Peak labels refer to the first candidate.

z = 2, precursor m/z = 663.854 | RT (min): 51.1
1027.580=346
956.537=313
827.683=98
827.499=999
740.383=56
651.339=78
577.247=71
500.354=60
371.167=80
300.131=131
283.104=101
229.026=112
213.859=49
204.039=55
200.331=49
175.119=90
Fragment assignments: 175.119 -> y_1 +R, 500.354 -> y_4 +VII, 827.499 -> y_7 +PTE, 956.537 -> y_8 +E, 1027.580 -> y_9 +A, 300.131 -> b_3 +GNQ, 371.167 -> b_4 +A, 283.104 -> b_3-NH3
Top hit: GNQAEPTEVIIR
Probability: 0.90
Other contenders: -
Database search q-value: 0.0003
Precursor neutral mass: 1325.693 Da

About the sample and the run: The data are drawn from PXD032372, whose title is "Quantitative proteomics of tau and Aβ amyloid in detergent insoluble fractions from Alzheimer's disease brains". The sample under study is from Homo sapiens. Peptides were generated by digestion with trypsin. Instrument: Orbitrap Eclipse; fragmentation: HCD.